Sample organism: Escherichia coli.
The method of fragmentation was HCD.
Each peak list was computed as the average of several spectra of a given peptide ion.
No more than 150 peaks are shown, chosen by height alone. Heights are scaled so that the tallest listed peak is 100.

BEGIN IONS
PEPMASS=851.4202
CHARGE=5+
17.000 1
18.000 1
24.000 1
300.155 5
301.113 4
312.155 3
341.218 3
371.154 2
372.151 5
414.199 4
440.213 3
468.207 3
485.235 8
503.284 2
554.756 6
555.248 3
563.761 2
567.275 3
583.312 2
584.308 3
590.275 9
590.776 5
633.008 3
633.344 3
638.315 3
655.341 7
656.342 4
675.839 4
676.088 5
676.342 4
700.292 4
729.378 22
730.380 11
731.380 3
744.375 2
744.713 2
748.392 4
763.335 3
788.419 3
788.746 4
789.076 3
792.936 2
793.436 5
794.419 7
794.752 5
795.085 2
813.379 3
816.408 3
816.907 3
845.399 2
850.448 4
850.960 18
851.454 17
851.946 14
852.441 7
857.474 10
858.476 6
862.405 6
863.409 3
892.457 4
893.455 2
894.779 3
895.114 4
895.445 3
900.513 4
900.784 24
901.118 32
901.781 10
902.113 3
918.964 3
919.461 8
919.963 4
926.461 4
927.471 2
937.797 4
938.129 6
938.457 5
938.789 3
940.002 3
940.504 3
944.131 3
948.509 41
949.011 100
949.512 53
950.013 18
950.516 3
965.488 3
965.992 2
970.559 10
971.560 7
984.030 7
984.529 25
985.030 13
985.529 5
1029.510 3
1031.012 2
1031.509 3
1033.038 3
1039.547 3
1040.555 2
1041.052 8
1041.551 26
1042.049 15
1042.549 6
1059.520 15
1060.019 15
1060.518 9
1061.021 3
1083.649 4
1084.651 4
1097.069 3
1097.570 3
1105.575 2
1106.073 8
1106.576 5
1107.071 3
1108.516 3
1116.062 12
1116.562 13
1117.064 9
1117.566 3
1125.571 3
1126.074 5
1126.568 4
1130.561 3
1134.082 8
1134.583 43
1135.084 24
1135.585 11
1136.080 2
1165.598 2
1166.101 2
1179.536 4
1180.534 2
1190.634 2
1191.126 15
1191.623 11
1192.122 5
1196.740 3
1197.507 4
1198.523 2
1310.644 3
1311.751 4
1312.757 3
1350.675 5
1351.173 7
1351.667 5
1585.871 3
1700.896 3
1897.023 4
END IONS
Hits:
  SGSQAN[Deamidated]FAVYTALLEPGDTVLGMNLAHGGHLTHGSPVNFSGK (prob. 0.65)
  SGSQANFAVYTALLEPGDTVLGMN[Deamidated]LAHGGHLTHGSPVNFSGK (prob. 0.20)
Protein's organism: Escherichia coli
Peak identities, assuming the first: y27(3+) M+1 = 901.118, y27(3+) = 900.784, y21(2+) M+1 = 1060.019, y21(2+) = 1059.520, y22(2+) M+1 = 1116.562, y22(2+) = 1116.062, y21(2+) M+2 = 1060.518, y22(2+) M+2 = 1117.064, y27(2+) M+1 = 1351.173, y27(2+) = 1350.675, y27(2+) M+2 = 1351.667, y7 = 748.392, y9 = 892.457, y19(2+) = 965.488, y22(2+) M+3 = 1117.566, y21(2+) M+3 = 1061.021, y16(2+) = 816.408, y16(2+) M+1 = 816.907, y10 = 1029.510, y11 = 1130.561, y20(2+) M+1 = 1031.509, y23(2+) M+1 = 1166.101, y23(2+) = 1165.598, y9 M+1 = 893.455, y22(3+) M+1 = 744.713, y20(2+) = 1031.012, y19(2+) M+1 = 965.992, y22(3+) = 744.375